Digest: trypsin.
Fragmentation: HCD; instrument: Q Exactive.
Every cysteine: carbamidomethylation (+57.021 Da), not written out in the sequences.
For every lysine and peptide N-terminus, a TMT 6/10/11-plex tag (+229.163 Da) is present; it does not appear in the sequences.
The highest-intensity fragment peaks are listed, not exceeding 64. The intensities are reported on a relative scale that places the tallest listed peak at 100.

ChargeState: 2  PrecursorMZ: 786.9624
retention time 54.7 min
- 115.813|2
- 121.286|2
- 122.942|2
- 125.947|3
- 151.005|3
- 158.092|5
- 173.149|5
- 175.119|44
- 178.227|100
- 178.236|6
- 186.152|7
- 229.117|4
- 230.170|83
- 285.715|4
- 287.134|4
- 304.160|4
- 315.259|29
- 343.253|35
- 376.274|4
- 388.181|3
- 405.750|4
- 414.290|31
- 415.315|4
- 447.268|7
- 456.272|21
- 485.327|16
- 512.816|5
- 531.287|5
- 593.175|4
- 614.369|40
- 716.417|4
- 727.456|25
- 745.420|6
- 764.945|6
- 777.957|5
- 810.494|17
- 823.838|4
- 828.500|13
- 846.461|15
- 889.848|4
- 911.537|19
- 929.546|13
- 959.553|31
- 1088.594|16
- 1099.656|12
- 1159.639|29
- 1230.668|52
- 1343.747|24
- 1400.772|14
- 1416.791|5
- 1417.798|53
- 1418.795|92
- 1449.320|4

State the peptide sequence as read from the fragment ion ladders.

The precursor sits at m/z 786.9624 with charge 2+, so the neutral mass is 1571.910 Da.

From a start of water plus a proton (19.018), the y ions read from the C-terminal end:
y1 175.119: +156.101 = R
y2 304.160: +129.041 = E
y 531.287: +227.127 = perhaps A + R, or L/I + N, or Q + V (order unknown)
y 745.420: +214.133 = perhaps L/I + T (order unknown)
y 846.461: +101.041 = T
y 959.553: +113.092 = L/I
y 1088.594: +129.041 = E
y 1159.639: +71.045 = A
y 1230.668: +71.029 = A
Mass difference, last y ion to MH+: 342.25 = L/I with the terminal +229.16

b series (read from the N-terminus; start 1.007, a proton):
b1 343.253: +342.246 = L/I with the terminal +229.16
b2 414.290: +71.037 = A
b3 485.327: +71.037 = A
b4 614.369: +129.042 = E
b5 727.456: +113.087 = L/I
b6 828.500: +101.044 = T
b7 929.546: +101.046 = T
b9 1099.656: +170.110 = perhaps A + V, or G + L/I (order unknown)

From b 929.546, y 531.287 and the neutral mass: 113.09 = L/I
From b 1099.656, y 531.287 and the neutral mass: 57.02 = G
From b 1099.656, y 304.160 and the neutral mass: 170.11 = perhaps A + V, or G + L/I (order unknown)

That gives LAAELTTLG<gap 170.11>ER; these steps do not settle the rest. L stands for leucine or isoleucine, which have the same mass.

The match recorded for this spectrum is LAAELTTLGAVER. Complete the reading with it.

170.11 = AV (calculated 170.106)
Total: 1571.909 Da calculated, 1571.910 Da from the precursor.

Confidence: 99%
Annotated peaks: 158.09 = y1-NH3, 175.12 = y1, 229.12 = internal VE, 230.17 = cleaved tag, 287.13 = y2-NH3, 304.16 = y2, 315.26 = a1, 343.25 = b1, 414.29 = b2, 485.33 = b3, 531.29 = y5, 614.37 = b4, 727.46 = b5, 745.42 = y7, 777.96 = precursor-H2O^2, 810.49 = b6-H2O, 828.50 = b6, 846.46 = y8, 911.54 = b7-H2O, 929.55 = b7, 959.55 = y9, 1088.59 = y10, 1099.66 = b9, 1159.64 = y11, 1230.67 = y12